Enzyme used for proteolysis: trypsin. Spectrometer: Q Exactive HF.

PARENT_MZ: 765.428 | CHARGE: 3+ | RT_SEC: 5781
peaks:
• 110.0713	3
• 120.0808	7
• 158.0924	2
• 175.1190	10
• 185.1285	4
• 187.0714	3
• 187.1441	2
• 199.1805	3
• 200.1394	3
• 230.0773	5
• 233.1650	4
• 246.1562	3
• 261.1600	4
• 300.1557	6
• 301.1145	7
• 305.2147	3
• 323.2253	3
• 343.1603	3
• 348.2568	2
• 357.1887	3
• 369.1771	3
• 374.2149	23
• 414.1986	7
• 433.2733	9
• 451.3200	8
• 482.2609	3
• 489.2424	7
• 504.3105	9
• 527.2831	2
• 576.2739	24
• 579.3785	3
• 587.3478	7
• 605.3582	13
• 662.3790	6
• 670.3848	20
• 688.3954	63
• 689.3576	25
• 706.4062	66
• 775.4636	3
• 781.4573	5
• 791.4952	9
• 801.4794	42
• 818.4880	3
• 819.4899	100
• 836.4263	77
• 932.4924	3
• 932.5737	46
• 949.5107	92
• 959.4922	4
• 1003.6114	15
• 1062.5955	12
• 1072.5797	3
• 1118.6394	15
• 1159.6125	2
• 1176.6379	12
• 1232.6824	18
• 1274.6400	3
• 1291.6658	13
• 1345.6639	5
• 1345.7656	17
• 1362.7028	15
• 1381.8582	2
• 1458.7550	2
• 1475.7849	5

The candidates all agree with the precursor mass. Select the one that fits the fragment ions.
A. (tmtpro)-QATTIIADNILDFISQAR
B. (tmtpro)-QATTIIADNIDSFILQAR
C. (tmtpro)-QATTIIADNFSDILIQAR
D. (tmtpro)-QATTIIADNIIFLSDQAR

Option D. Compare the matched b and y ions: 20 for A, 19 for B, 17 for C and 23 for D.

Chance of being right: 0.99
Identified fragments:
175.1190: y1+
246.1562: y2+
374.2149: y3+
489.2424: y4+
576.2739: y5+
689.3576: y6+
836.4263: y7+
949.5107: y8+
1062.5955: y9+
1176.6379: y10+
1291.6658: y11+
1362.7028: y12+
1475.7849: y13+
433.2733: b1+
504.3105: b2+
605.3582: b3+
706.4062: b4+
819.4899: b5+
932.5737: b6+
1003.6114: b7+
1118.6394: b8+
1232.6824: b9+
1345.7656: b10+
158.0924: y1-NH3+
357.1887: y3-NH3+
932.4924: y8-NH3+
1159.6125: y10-NH3+
1274.6400: y11-NH3+
1345.6639: y12-NH3+
1458.7550: y13-NH3+
587.3478: b3-H2O+
688.3954: b4-H2O+
801.4794: b5-H2O+
791.4952: a5+
185.1285: internal IA
187.0714: internal AD
230.0773: internal DN
233.1650: internal IF-CO
261.1600: internal IF
300.1557: internal IAD
301.1145: internal ADN
343.1603: internal DNI
414.1986: internal IADN
120.0808: immonium F
305.2147: cleaved tag